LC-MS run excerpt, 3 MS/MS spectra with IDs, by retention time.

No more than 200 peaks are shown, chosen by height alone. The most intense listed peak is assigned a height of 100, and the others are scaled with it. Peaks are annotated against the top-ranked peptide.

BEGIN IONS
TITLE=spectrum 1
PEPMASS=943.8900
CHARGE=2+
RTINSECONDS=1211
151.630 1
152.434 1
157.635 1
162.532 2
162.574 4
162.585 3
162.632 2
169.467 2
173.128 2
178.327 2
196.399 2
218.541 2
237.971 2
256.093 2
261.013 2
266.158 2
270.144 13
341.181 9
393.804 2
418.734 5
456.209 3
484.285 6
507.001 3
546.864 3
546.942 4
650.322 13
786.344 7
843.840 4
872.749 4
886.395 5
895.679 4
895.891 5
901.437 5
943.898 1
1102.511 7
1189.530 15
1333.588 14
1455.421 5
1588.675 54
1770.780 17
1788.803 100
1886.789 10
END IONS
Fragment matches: a2 (173.128); y2-H2O (266.158); b3-H3PO4 (270.144); b4-H3PO4 (341.181); b5-H3PO4 (456.209); y4 (484.285); y16 2+ (843.840); y8 (901.437); y10 (1102.511); y11 (1189.530); y13 (1333.588); y16-H3PO4 (1588.675)
Peptide: SLS(+79.97)ADGSSSNSSQDSLHK
Match confidence: highly likely
Could also be: S(+79.97)LSADGSSSNSSQDSLHK - less likely
Same sequence; the site is what is uncertain.
Mods: phosphorylation on S3; Error: -1.9 ppm; Observed mass: 1885.765 Da; Residues whose order the peaks leave open: S1-L2, S3-D5, G6-S7, S9-N10, S11-D14, S15-K18

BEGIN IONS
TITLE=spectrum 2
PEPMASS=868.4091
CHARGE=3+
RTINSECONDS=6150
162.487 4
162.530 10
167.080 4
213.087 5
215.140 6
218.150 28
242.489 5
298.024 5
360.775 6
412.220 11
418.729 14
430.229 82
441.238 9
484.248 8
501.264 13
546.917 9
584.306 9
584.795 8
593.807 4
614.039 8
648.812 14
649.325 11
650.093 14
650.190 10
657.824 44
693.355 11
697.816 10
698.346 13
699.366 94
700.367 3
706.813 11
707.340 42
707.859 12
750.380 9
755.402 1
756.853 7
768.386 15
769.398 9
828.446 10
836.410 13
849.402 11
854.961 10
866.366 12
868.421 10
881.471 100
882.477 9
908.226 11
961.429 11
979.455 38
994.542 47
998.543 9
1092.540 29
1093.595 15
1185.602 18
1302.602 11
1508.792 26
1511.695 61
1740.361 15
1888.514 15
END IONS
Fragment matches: int PD (213.087); a2 (215.140); y2 (218.150); y4-H2O (412.220); y4 (430.229); y9-H3PO4 2+ (441.238); y5 (501.264); y6-H2O (584.306); b12-H3PO4 2+ (657.824); y7 (699.366); y7 isotope (700.367); b12 2+ (706.813); y8-H3PO4 (768.386); y8 (866.366); y9-H3PO4 (881.471); y9-H3PO4 isotope (882.477); y9-H2O (961.429); y9 (979.455); y10 (1092.540); b11-H3PO4 (1185.602); b13 (1511.695)
Peptide: ELDKRAS(+79.97)GQAFEVILS(+79.97)PTAPDAK
Match confidence: highly likely
Could also be: none
Mods: phosphorylation on S7 and phosphorylation on S16; Error: -1.0 ppm; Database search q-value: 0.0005; Source protein: Stathmin (LOC113059196, A0A6P6LFD2); Position in protein: 11-33; Observed mass: 2602.205 Da; Residues whose order the peaks leave open: E1-E12, P17-T18, P20-D21, A22-K23

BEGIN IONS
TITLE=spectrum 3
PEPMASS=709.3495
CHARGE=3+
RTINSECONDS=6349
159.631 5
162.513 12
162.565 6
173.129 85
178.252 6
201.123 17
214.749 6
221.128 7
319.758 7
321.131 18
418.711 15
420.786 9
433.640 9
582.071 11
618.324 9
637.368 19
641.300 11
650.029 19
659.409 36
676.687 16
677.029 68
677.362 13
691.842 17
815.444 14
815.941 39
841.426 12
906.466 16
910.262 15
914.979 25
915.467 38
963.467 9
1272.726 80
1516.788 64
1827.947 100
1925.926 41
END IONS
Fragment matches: a2 (173.129); b2 (201.123); y6 (659.409); prec-H3PO4 3+ (676.687); y15 2+ (815.444); y17 2+ (963.467); y12 (1272.726); y14 (1516.788); y17-H3PO4 (1827.947); y17 (1925.926)
Peptide: SLS(+79.97)ELEDLRAASDGVDKLK
Match confidence: highly likely
Could also be: none
Mods: phosphorylation on S3; Error: -1.7 ppm; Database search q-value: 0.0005; Source protein: Oxysterol-binding protein (osbp2a, A0A6P6QAA8); Position in protein: 169-187; Observed mass: 2125.027 Da; Residues whose order the peaks leave open: S1-L2, S3-E4, E6-D7, L8-D13, G14-K19

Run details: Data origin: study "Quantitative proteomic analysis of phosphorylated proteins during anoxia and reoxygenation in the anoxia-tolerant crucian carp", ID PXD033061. The analysed material came from Carassius carassius. Brain tissue lysed, acetone-precipitated, reduced, alkylated and trypsin-digested; phosphopeptides enriched on TiO2; nano-LC C18 50 cm, 180 min gradient; Q Exactive data-dependent top-10 HCD, label-free quantitation. Sample details: material: brain; extract: phosphopeptides (TiO2 enrichment). Enzyme used for proteolysis: trypsin. MS/MS acquired on Q Exactive.